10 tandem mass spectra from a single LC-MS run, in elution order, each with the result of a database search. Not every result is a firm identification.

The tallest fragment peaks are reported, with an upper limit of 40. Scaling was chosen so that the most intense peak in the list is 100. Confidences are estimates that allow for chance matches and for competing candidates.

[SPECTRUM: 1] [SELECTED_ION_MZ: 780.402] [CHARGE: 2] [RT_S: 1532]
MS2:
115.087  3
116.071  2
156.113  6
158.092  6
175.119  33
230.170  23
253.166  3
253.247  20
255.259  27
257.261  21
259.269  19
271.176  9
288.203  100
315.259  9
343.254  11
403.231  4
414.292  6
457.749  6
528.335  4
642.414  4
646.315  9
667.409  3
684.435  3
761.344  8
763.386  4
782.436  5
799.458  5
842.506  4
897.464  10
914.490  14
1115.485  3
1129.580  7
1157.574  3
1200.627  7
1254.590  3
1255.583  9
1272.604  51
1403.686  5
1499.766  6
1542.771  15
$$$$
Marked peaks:
158.092  y1-NH3
175.119  y1
230.170  tag ion
271.176  y2-NH3
288.203  y2
315.259  a1
343.254  b1
403.231  y3
414.292  b2
457.749  b6 2+
528.335  b3
646.315  y5
667.409  b4-NH3
684.435  b4
761.344  y6
782.436  b5-NH3
799.458  b5
897.464  b6-NH3
914.490  b6
1129.580  a8
1157.574  b8
1254.590  b9-H2O
1255.583  b9-NH3
1272.604  b9
Proposed peptides:
- (tmt)-LANRDDNEDLR - 99%
Modified residues: a TMT 6/10/11-plex tag on the N-terminus
Matched intensity: 70%
Precursor neutral mass: 1558.789 Da

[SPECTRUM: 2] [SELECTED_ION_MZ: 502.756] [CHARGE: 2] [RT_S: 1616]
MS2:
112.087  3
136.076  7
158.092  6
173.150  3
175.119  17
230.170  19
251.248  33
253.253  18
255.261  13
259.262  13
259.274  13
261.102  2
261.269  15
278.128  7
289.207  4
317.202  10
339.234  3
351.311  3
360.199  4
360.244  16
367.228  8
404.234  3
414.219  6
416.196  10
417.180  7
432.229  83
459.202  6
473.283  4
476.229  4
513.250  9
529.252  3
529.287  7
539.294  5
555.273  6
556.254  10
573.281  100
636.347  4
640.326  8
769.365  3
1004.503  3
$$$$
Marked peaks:
112.087  immonium R-NH3
158.092  y1-NH3
175.119  y1
230.170  tag ion
261.102  y2-NH3
278.128  y2
289.207  a1
317.202  b1
404.234  a2
414.219  b2-H2O
432.229  b2
459.202  y4-NH3
476.229  y4
529.287  b3
555.273  y5-H2O
556.254  y5-NH3
573.281  y5
1004.503  precursor
Proposed peptides:
- [+229.1629]-SDPPTCR - 70%
- another sequence or form - 30%
Precursor neutral mass: 1003.497 Da

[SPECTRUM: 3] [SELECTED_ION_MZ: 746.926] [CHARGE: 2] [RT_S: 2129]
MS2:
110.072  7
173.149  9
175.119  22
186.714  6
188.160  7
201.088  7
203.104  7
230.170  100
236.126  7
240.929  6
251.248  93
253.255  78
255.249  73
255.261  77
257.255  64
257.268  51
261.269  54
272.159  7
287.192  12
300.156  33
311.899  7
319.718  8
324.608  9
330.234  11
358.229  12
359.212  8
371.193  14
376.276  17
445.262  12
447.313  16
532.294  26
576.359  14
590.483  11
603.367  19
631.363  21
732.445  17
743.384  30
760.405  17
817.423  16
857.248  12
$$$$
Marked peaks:
230.170  tag ion
287.192  b1
330.234  a2
358.229  b2
376.276  y1
445.262  b3
447.313  y2
532.294  b4
576.359  y3
603.367  a5
631.363  b5
732.445  y5
760.405  b6
817.423  b7
Proposed peptides:
- (tmt)-GASSVEGVEAK(tmt) selected as M+1 - 99%
Modified residues: a TMT 6/10/11-plex tag on the N-terminus and a TMT 6/10/11-plex tag on K11
Matched intensity: 30%
Precursor neutral mass: 1491.837 Da (M+1 peak)

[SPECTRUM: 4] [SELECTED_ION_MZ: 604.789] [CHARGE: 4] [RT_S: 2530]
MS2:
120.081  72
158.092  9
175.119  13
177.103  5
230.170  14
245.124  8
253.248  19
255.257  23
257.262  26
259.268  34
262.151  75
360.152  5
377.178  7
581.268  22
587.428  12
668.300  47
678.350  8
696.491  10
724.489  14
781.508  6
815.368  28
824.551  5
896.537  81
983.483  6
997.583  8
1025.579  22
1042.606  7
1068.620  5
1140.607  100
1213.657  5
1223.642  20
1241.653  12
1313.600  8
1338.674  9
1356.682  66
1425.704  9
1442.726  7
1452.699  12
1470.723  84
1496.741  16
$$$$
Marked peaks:
120.081  immonium F
158.092  y1-NH3
175.119  y1
230.170  tag ion
245.124  y2-NH3
262.151  y2
360.152  y3-NH3
377.178  y3
581.268  y5
587.428  b1
668.300  y6
678.350  b8 2+
696.491  a2
724.489  b2
781.508  b3
815.368  y7
896.537  b4
997.583  a5
1025.579  b5
1140.607  b6
1213.657  a7
1223.642  b7-H2O
1241.653  b7
1338.674  b8-NH3
1442.726  a9
1470.723  b9
Proposed peptides:
- (tmt)-K(tmt)HGDEDTNN(deam)MFSGFDSR - 70%
- (tmt)-K(tmt)HGDEDTN(deam)NMFSGFDSR - 15%
- (tmt)-K(tmt)HGDEDTNNMFSGFDSR selected as M+1 - 15%
Precursor neutral mass: 2415.127 Da

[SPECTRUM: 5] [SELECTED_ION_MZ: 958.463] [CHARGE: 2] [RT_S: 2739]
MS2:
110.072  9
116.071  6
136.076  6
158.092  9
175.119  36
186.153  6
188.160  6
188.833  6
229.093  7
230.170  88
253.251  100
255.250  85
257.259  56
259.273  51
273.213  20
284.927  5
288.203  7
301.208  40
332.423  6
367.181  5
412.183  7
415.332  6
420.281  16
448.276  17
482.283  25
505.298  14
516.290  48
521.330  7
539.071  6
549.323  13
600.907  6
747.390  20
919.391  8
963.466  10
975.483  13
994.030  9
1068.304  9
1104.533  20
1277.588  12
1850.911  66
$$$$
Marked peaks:
158.092  y1-NH3
175.119  y1
230.170  tag ion
273.213  a1
288.203  y2
301.208  b1
420.281  a2
448.276  b2
516.290  y4
521.330  a3
549.323  b3
747.390  b5-CH4SO
963.466  b7-CH4SO
975.483  y9
1104.533  y10
Proposed peptides:
- (tmt)-AFTM(ox)DESSGLDNNIR selected as M+1 - 99%
Modified residues: a TMT 6/10/11-plex tag on the N-terminus and oxidation on M4
Matched intensity: 41%
Precursor neutral mass: 1914.911 Da (M+1 peak)

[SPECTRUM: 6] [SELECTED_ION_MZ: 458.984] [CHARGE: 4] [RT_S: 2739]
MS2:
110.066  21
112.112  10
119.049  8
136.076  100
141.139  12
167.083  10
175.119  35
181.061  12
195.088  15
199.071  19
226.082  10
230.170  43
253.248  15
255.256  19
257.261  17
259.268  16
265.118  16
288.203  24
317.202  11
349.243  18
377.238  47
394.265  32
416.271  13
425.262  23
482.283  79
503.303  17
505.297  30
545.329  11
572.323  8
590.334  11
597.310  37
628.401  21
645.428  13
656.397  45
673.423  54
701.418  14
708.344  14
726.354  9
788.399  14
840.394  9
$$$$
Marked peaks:
136.076  immonium Y
175.119  y1
195.088  int GH
230.170  tag ion
288.203  y2
349.243  a1
377.238  b1
425.262  y3
482.283  y4
505.297  b2
701.418  b4-H2O
708.344  y6
Proposed peptides:
- (tmt)-FQTLYENEN(-nh3)GHIR - 60%
- (tmt)-FQTLYEN(-nh3)ENGHIR - 10%
- another sequence or form - 30%
Same sequence; the site is what is uncertain.
Precursor neutral mass: 1831.907 Da

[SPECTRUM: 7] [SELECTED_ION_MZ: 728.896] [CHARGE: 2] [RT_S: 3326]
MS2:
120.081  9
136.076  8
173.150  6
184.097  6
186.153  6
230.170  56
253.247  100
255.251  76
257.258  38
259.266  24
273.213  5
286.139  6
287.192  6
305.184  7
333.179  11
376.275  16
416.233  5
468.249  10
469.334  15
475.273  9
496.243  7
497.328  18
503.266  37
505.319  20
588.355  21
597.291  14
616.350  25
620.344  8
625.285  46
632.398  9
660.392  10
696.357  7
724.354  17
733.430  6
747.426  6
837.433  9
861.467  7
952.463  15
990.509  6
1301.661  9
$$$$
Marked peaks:
136.076  immonium Y
230.170  tag ion
305.184  a1
333.179  b1
376.275  y1
468.249  a2
496.243  b2
505.319  y2
597.291  a3
620.344  y3
625.285  b3
696.357  a4
724.354  b4
733.430  y4
837.433  b5
952.463  b6
Proposed peptides:
- [+229.1629]-CYEVIDEK[+229.1629] - 90%
Precursor neutral mass: 1455.777 Da

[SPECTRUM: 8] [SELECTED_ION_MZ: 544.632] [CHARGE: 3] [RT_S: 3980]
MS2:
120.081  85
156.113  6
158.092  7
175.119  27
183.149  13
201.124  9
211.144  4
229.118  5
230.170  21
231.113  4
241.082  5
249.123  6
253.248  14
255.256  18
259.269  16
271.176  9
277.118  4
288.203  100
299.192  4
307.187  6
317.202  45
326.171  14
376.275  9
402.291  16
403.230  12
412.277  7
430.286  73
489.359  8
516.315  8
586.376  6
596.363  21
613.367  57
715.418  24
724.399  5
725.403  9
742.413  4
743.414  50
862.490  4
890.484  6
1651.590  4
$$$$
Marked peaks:
120.081  immonium F
158.092  y1-NH3
175.119  y1
183.149  int LP-CO
201.124  int IN(deam)-CO
211.144  int LP
229.118  int IN(deam)
230.170  tag ion
249.123  int EF-CO
271.176  y2-NH3
277.118  int EF
288.203  y2
307.187  y5 2+
317.202  b1
326.171  int PIN(deam)
402.291  a2
403.230  y3
412.277  b2-H2O
430.286  b2
516.315  y4
596.363  b4-H2O
613.367  y5
715.418  a5
724.399  y6-H2O
725.403  b5-H2O
742.413  y6
743.414  b5
862.490  a6
890.484  b6
Proposed peptides:
- (tmt)-SLPSEFEPIN(deam)LR - 99%
Modified residues: a TMT 6/10/11-plex tag on the N-terminus and deamidation on N10
Matched intensity: 87%
Precursor neutral mass: 1630.874 Da

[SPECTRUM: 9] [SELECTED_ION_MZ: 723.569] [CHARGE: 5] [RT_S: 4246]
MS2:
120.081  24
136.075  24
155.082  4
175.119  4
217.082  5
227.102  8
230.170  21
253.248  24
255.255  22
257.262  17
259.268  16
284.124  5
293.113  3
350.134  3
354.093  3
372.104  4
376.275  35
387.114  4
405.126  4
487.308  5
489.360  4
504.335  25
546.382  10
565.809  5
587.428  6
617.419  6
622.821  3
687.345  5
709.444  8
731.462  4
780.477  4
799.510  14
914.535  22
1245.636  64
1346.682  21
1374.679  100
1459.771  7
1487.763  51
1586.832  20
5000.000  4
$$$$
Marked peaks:
120.081  immonium F
136.075  immonium Y
155.082  int GP
217.082  int SE
227.102  int PE
230.170  tag ion
284.124  int EGP
293.113  int YE
350.134  int YEG
376.275  y1
487.308  y2-NH3
504.335  y2
565.809  b6 2+
587.428  b1
617.419  y3
731.462  y4
799.510  b3
914.535  b4
1245.636  b7
1346.682  a8
1374.679  b8
1459.771  a9
1487.763  b9
1586.832  b10
Proposed peptides:
- (tmt)-K(tmt)PDDSEDELVYEGPEFTDLDENLQK(tmt) selected as M+1 - 99%
Modified residues: a TMT 6/10/11-plex tag on the N-terminus, a TMT 6/10/11-plex tag on K1 and a TMT 6/10/11-plex tag on K25
Matched intensity: 78%
Precursor neutral mass: 3612.809 Da (M+1 peak)

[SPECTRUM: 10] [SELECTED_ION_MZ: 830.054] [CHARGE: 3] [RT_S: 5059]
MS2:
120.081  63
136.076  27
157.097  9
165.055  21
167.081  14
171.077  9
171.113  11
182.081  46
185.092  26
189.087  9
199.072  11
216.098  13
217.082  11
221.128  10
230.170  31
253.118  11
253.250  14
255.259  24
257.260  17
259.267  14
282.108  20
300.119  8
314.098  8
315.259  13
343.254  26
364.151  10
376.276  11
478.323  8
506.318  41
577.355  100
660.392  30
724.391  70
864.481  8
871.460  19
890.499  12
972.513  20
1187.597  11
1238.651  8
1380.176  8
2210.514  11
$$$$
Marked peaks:
120.081  immonium F
136.076  immonium Y
157.097  int PS-CO
167.081  int PS-H2O
171.077  int ST-H2O
171.113  int IG
182.081  y1
185.092  int PS
189.087  int ST
199.072  int TD-H2O
216.098  int TN
217.082  int TD
230.170  tag ion
253.118  y2
282.108  int DPS-H2O
300.119  int DPS
315.259  a1
343.254  b1
364.151  int TFD
478.323  a2
506.318  b2
577.355  b3
660.392  b4-CH4SO
724.391  b4
871.460  b5
972.513  b6
1187.597  b8
Proposed peptides:
- (tmt)-IYAM(ox)FTNTDESTFDPSIGAY - 90%
Modified residues: a TMT 6/10/11-plex tag on the N-terminus and oxidation on M4
Matched intensity: 80%
Precursor neutral mass: 2487.140 Da

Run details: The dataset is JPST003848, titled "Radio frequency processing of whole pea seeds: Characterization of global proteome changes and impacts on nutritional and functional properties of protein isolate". The sample is from Lathyrus oleraceus subsp. oleraceus. Yellow pea seeds were treated with radio frequency processing and the protein isolate was analysed by TMT-labelled global proteomics. Runs are fractions of two TMT plexes; the mixed conditions are labelled within each run. Recorded for this sample: material: seed protein isolate. The protein sample was treated with trypsin for digestion. MS/MS acquired on Q Exactive.